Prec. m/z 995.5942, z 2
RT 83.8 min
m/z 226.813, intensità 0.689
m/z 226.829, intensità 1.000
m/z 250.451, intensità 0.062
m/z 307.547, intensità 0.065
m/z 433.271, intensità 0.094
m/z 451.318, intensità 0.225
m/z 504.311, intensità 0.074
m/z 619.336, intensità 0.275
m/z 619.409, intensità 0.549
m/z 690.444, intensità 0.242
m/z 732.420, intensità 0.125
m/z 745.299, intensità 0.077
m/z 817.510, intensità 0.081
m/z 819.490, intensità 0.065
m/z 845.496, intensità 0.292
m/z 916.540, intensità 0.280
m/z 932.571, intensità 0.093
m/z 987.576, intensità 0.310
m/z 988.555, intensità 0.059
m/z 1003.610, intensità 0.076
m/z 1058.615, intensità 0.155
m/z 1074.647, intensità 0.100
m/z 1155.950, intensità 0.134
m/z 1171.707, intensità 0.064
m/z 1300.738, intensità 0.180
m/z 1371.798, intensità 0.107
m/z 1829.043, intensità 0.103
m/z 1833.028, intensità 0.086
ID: (+304.21)-QADLLAAALEAPAK(+304.21) 99%
Theoretical neutral mass: 1989.1756 Da | Error: -0.9 ppm | Intensity explained: 58% | Bond coverage: 12 of 13 | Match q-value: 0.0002 | Taxon: Bdellovibrio bacteriovorus | Precursor neutral mass: 1989.174 Da | Order not shown by the fragments: P12-A13
Identified fragments:
m/z 226.813, intensità 0.689 [?]
m/z 226.829, intensità 1.000 [?]
m/z 250.451, intensità 0.062 [?]
m/z 307.547, intensità 0.065 [?]
m/z 433.271, intensità 0.094 [b1]
m/z 451.318, intensità 0.225 [y1]
m/z 504.311, intensità 0.074 [b2]
m/z 619.336, intensità 0.275 [b3]
m/z 619.409, intensità 0.549 [y3]
m/z 690.444, intensità 0.242 [y4]
m/z 732.420, intensità 0.125 [b4]
m/z 745.299, intensità 0.077 [?]
m/z 817.510, intensità 0.081 [a5]
m/z 819.490, intensità 0.065 [y5]
m/z 845.496, intensità 0.292 [b5]
m/z 916.540, intensità 0.280 [b6]
m/z 932.571, intensità 0.093 [y6]
m/z 987.576, intensità 0.310 [b7]
m/z 988.555, intensità 0.059 [?]
m/z 1003.610, intensità 0.076 [y7]
m/z 1058.615, intensità 0.155 [b8]
m/z 1074.647, intensità 0.100 [y8]
m/z 1155.950, intensità 0.134 [?]
m/z 1171.707, intensità 0.064 [b9]
m/z 1300.738, intensità 0.180 [b10]
m/z 1371.798, intensità 0.107 [?]
m/z 1829.043, intensità 0.103 [?]
m/z 1833.028, intensità 0.086 [?]

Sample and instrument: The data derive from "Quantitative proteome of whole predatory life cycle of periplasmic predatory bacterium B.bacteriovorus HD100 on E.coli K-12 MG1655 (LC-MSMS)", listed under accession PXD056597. Sample species: Bdellovibrio bacteriovorus HD100. Sample details: strain: HD100 and K-12 MG1655; material: cell pellet; genotype: wild type; medium: Ca/HEPES buffer. Protease for the digest: trypsin. Instrument | Orbitrap Fusion Lumos.